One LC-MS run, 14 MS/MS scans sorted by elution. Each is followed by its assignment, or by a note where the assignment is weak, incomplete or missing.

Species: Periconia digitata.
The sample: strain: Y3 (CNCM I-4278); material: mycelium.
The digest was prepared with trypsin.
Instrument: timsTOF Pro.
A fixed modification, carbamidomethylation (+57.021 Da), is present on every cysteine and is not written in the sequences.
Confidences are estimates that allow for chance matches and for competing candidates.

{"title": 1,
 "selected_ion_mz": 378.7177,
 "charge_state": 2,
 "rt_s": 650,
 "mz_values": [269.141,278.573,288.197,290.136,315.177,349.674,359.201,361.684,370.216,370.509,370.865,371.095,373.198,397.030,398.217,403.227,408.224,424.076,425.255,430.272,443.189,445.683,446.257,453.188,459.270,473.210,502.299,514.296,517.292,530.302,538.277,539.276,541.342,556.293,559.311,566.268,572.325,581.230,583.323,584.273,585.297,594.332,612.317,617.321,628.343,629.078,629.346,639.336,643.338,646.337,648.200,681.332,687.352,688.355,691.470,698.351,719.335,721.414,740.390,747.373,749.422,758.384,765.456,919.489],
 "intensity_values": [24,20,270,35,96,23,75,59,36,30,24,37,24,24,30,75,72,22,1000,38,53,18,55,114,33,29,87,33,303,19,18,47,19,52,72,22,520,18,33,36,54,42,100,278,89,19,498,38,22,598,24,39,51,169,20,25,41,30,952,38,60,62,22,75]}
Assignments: none made
Leading candidate: unassigned
Precursor neutral mass: 755.421 Da

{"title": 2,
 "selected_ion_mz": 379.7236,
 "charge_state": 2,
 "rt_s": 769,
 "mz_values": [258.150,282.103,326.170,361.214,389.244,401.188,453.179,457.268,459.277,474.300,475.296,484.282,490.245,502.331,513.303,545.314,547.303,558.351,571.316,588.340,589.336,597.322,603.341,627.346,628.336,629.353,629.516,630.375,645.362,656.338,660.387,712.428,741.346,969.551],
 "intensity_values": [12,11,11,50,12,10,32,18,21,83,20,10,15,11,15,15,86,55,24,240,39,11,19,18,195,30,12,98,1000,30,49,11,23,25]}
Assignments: 361.214 y3, 457.268 y4-NH3, 474.300 y4, 571.316 y5-NH3, 588.340 y5, 627.346 y6-H2O, 628.336 y6-NH3, 645.362 y6
Leading candidate: IGNLSVR
Conf.: 0.80
Precursor neutral mass: 757.433 Da

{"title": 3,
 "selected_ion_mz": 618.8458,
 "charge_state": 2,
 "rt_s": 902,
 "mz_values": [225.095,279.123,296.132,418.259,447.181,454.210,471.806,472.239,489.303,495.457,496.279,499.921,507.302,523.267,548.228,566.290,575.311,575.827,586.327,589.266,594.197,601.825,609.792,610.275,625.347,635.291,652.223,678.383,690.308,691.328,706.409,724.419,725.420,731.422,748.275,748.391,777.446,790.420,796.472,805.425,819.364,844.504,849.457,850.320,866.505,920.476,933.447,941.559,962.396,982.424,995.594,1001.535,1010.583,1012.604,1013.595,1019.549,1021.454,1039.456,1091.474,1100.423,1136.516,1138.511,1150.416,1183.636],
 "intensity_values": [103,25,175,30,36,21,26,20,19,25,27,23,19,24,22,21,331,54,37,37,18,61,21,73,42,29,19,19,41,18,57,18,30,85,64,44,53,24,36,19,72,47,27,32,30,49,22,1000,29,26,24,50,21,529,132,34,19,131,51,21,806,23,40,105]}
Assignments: 225.095 b2, 296.132 b3, 418.259 y4, 489.303 y5, 625.347 int(PLIEAT), 731.422 y7, 748.391 b7, 844.504 y8, 920.476 b9, 941.559 y9, 1001.535 b10-H2O, 1012.604 y10, 1019.549 b10
Leading candidate: SHAPLIEATVAK
Conf.: 0.90
Chemical formula: C55H93N15O17 | Theoretical neutral mass: 1235.6874 Da | Bonds covered: 8 of 11 | Precursor neutral mass: 1235.677 Da | Order not shown by the fragments: S1-H2, I6-E7, A11-K12

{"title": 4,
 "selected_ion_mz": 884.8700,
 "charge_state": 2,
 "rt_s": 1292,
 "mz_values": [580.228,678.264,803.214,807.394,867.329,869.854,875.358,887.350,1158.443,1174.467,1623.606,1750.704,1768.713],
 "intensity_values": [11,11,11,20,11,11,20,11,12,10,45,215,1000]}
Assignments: none made
Leading candidate: none found
Precursor neutral mass: 1767.725 Da

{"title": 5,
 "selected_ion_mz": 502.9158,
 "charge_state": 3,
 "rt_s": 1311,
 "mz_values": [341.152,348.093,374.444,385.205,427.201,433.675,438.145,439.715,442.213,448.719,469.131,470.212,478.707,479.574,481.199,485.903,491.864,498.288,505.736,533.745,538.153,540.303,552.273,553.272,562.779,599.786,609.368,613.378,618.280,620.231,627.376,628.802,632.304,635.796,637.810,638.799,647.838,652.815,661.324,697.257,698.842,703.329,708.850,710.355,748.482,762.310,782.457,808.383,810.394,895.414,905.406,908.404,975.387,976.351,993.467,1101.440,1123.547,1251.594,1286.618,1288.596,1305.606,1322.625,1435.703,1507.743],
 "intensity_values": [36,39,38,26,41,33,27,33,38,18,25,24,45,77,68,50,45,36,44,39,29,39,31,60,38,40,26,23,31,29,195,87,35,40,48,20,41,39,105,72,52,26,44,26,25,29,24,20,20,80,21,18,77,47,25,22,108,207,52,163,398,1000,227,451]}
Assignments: none made
Leading candidate: unassigned
Precursor neutral mass: 1505.726 Da

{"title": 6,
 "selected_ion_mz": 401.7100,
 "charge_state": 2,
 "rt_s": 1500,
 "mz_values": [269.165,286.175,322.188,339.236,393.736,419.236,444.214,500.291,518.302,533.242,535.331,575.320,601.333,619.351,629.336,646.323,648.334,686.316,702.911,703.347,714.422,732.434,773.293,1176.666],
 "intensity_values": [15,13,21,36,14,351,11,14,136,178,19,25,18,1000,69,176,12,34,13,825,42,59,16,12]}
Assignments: none made
Leading candidate: not identified
Precursor neutral mass: 801.405 Da

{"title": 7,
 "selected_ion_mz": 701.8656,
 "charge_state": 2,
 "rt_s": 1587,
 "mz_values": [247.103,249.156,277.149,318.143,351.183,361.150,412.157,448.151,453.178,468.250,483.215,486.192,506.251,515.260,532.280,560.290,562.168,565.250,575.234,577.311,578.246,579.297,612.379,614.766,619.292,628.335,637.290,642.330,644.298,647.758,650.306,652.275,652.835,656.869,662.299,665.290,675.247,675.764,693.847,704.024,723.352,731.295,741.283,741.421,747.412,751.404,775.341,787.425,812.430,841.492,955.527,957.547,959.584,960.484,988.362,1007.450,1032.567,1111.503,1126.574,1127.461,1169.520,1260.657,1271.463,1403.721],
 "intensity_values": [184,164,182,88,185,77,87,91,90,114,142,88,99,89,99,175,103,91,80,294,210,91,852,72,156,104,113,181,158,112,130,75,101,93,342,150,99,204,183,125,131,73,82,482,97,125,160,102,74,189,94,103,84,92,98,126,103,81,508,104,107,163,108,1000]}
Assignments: none made
Leading candidate: unassigned
Precursor neutral mass: 1401.717 Da

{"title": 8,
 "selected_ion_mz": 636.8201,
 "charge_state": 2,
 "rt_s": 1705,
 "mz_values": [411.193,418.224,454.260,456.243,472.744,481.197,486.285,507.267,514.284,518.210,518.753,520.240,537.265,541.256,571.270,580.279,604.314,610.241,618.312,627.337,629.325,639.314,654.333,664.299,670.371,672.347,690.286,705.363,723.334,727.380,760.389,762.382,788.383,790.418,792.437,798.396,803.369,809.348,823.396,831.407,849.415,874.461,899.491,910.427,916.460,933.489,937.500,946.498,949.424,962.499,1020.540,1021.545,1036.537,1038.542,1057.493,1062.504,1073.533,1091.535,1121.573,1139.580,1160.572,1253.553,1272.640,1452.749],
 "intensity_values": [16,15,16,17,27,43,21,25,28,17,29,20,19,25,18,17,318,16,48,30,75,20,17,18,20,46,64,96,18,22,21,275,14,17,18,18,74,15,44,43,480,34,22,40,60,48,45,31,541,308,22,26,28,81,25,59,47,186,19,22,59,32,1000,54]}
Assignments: 481.197 y4, 571.270 y10-H2O^2+, 580.279 y10^2+, 610.241 y5, 723.334 y6, 792.437 b7, 949.424 y8, 1062.504 y9, 1272.640 prec
Leading candidate: LPIPELESSCK
Conf.: 0.90
Chemical formula: C55H93N13O19S | Theoretical neutral mass: 1271.6431 Da | Bonds covered: 6 of 10 | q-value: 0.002 | Taxon: Periconia digitata | Precursor neutral mass: 1271.626 Da | Order not shown by the fragments: P4-E5, S8-K11

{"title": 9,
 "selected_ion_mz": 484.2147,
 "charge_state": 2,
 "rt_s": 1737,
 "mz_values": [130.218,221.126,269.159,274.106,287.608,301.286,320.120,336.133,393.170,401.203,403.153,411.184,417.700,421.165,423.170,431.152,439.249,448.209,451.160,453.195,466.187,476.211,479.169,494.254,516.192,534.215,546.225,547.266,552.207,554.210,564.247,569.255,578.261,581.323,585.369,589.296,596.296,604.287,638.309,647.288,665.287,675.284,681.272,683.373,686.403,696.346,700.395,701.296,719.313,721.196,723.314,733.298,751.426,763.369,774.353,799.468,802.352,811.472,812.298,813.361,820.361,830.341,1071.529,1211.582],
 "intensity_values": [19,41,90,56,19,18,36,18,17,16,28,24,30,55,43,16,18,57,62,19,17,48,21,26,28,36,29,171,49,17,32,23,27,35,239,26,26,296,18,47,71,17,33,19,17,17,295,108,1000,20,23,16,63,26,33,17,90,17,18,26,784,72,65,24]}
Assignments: 221.126 a2, 479.169 b4, 604.287 y4, 701.296 y5-H2O, 719.313 y5, 802.352 y6-H2O, 820.361 y6
Leading candidate: FTDDWQR
Conf.: 0.55
Precursor neutral mass: 966.415 Da

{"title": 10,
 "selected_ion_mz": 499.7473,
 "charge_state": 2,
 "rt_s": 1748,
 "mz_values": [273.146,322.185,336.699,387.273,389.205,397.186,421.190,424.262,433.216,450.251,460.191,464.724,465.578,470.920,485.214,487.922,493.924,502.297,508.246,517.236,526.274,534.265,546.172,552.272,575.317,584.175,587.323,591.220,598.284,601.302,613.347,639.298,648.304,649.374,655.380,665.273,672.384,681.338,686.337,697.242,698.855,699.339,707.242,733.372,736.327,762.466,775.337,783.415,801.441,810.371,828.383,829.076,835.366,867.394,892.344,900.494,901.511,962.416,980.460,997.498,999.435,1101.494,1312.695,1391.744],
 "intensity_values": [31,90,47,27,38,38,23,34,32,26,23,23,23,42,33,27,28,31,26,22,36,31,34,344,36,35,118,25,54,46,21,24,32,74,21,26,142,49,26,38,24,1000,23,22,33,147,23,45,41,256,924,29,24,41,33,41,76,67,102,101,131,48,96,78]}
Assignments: 322.185 y2, 433.216 y3-H2O, 534.265 y4-H2O, 552.272 y4, 681.338 y5-H2O, 699.339 y5, 810.371 y6-H2O, 828.383 y6
Leading candidate: GLEFTEFR
Conf.: 0.85
Chemical formula: C46H67N11O14 | Theoretical neutral mass: 997.4869 Da | Bonds covered: 4 of 7 | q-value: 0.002 | Taxon: Periconia digitata | Precursor neutral mass: 997.480 Da | Order not shown by the fragments: G1-L2, T5-E6, F7-R8

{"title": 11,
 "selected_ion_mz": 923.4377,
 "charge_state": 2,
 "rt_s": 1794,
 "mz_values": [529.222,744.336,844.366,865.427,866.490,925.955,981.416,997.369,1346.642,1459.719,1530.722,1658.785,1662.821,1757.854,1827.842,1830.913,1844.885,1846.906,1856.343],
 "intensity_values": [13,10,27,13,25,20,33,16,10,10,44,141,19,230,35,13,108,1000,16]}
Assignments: none made
Leading candidate: no confident match
Precursor neutral mass: 1844.861 Da

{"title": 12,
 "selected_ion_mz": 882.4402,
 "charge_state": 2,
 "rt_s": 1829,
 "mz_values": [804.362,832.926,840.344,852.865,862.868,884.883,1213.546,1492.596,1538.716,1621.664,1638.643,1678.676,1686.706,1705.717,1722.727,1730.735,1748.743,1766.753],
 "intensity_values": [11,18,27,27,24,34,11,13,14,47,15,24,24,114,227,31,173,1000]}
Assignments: none made
Leading candidate: no confident match
Precursor neutral mass: 1762.866 Da

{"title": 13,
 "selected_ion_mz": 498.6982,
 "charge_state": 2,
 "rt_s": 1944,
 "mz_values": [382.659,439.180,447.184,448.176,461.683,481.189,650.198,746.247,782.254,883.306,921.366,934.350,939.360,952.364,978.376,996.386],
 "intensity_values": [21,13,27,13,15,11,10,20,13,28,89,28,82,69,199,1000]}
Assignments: none made
Leading candidate: unidentified
Precursor neutral mass: 995.382 Da

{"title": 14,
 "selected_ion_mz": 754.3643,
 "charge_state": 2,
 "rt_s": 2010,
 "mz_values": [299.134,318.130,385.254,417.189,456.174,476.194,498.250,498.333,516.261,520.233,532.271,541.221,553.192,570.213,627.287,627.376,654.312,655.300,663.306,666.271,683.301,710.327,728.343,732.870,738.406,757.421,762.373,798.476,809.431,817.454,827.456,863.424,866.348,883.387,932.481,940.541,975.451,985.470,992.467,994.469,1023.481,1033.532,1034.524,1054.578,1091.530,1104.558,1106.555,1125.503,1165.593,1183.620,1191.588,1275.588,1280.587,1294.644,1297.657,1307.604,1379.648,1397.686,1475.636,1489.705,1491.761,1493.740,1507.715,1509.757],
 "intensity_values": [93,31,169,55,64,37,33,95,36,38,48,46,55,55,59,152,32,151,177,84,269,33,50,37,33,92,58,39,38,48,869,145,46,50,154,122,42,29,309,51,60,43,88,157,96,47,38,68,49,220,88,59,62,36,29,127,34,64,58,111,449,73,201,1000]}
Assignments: none made
Leading candidate: unassigned
Precursor neutral mass: 1506.714 Da